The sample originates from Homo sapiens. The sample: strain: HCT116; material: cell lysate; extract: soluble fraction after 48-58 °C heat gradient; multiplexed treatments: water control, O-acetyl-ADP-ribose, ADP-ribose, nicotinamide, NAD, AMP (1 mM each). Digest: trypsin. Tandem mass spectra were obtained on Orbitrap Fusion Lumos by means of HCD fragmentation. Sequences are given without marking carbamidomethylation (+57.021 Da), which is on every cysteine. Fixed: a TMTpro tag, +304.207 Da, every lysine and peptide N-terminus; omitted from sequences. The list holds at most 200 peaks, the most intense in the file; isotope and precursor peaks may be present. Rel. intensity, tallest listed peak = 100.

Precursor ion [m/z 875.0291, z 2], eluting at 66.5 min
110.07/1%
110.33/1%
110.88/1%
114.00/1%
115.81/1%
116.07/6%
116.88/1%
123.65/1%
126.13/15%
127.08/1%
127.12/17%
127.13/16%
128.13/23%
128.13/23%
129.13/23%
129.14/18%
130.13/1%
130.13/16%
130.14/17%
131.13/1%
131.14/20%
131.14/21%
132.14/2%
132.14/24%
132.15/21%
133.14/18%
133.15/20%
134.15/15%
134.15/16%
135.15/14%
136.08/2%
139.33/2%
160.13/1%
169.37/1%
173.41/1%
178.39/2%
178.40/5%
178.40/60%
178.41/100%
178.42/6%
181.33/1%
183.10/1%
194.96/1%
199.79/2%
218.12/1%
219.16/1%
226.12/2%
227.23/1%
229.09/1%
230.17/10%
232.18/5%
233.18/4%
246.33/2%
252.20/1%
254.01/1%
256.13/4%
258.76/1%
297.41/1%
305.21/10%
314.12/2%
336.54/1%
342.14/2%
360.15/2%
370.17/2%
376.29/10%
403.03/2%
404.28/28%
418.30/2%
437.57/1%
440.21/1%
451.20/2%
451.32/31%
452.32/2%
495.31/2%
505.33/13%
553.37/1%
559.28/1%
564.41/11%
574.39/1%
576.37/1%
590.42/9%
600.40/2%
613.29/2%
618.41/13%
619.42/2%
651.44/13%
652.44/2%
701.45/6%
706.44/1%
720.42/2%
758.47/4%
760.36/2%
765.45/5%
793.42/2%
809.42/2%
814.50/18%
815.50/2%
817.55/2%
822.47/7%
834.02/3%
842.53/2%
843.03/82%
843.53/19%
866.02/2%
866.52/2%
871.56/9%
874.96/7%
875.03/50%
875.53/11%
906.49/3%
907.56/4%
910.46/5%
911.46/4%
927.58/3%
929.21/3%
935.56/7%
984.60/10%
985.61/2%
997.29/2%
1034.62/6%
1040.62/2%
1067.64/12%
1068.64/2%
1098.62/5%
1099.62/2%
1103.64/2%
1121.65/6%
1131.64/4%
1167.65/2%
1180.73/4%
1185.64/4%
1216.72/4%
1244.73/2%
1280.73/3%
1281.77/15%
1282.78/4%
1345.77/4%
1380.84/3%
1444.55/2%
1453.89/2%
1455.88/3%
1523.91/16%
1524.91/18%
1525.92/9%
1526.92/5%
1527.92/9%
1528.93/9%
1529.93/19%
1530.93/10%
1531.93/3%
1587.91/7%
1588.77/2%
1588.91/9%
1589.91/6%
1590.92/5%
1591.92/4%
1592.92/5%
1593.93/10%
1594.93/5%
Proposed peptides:
* VTIM[+15.9949]GIYSIK (confident)
Elemental formula: C68[13C]14H139N13[15N]4O21S
Theoretical neutral mass: 1748.0403 Da
Mass error: +1.9 ppm
Cleavages seen: 9 of 9
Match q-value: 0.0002
Protein: DNA replication licensing factor MCM5 (MCM5, P33992)
Observed mass: 1748.044 Da
Order taken from the database: none
Ions assigned: 843.03 -> precursor-CH4SO 2+ | 875.03 -> precursor 2+ | 451.32 -> y1 | 404.28 -> b1 | 132.14 -> tag reporter | 129.13 -> tag reporter | 128.13 -> tag reporter | 128.13 -> tag reporter | 131.14 -> tag reporter | 132.15 -> tag reporter | 131.14 -> tag reporter | 133.15 -> tag reporter | 843.53 -> precursor-CH4SO 2+ isotope | 814.50 -> y4 | 133.14 -> tag reporter | 129.14 -> tag reporter | 130.14 -> tag reporter | 127.12 -> tag reporter | 130.13 -> tag reporter | 127.13 -> tag reporter | 134.15 -> tag reporter | 134.15 -> tag reporter | 1281.77 -> y9-CH4SO | 126.13 -> tag reporter | 135.15 -> tag reporter | 651.44 -> y3 | 505.33 -> b2 | 618.41 -> b3 | 1067.64 -> y7-CH4SO | 875.53 -> precursor 2+ isotope | 564.41 -> y2 | 984.60 -> y6 | 305.21 -> whole tag | 376.29 -> a1 | 590.42 -> a3 | 871.56 -> b6-CH4SO | 822.47 -> b5 | 935.56 -> b6 | 701.45 -> b4-CH4SO | 1034.62 -> b7-CH4SO | 1121.65 -> b8-CH4SO | 1098.62 -> b7 | 765.45 -> b4 | 907.56 -> a6 | 1180.73 -> y8-CH4SO | 1185.64 -> b8 | 1345.77 -> y9 | 1131.64 -> y7 | 758.47 -> b5-CH4SO | 1282.78 -> y9-CH4SO isotope | 927.58 -> y5 | 1280.73 -> b9-H2O | 600.40 -> b3-H2O | 815.50 -> y4 isotope | 985.61 -> y6 isotope | 1068.64 -> y7-CH4SO isotope | 452.32 -> y1 isotope | 1099.62 -> b7 isotope | 1244.73 -> y8 | 1167.65 -> b8-H2O | 866.52 -> precursor-NH3 2+ | 136.08 -> Imm-Y | 652.44 -> y3 isotope | 132.14 -> tag reporter | 866.02 -> precursor-H2O 2+ | 619.42 -> b3 isotope | 131.13 -> tag reporter | 130.13 -> tag reporter